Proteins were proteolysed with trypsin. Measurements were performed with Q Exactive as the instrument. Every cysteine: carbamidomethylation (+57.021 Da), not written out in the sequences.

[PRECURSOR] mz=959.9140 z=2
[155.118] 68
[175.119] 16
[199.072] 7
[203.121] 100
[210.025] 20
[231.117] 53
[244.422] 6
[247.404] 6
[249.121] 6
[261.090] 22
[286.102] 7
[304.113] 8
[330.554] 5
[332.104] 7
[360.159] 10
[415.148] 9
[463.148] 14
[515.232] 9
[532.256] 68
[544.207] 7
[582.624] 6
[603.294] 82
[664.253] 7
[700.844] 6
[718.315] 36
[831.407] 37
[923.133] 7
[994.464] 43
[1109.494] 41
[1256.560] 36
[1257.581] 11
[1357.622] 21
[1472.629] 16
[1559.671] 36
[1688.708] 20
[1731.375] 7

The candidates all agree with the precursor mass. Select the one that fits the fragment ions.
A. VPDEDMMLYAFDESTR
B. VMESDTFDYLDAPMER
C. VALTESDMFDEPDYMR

B, namely VMESDTFDYLDAPMER. The b and y ions that match come to 1 for A, 14 for B and 3 for C.

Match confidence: 0.99
Assignments:
175.119	y1
532.256	y4
603.294	y5
718.315	y6
831.407	y7
994.464	y8
1109.494	y9
1256.560	y10
1357.622	y11
1472.629	y12
1559.671	y13
1688.708	y14
231.117	b2
360.159	b3
515.232	y4-NH3
544.207	b5-H2O
203.121	a2
261.090	internal ME
286.102	internal SDT-H2O
304.113	internal SDT
463.148	internal MESD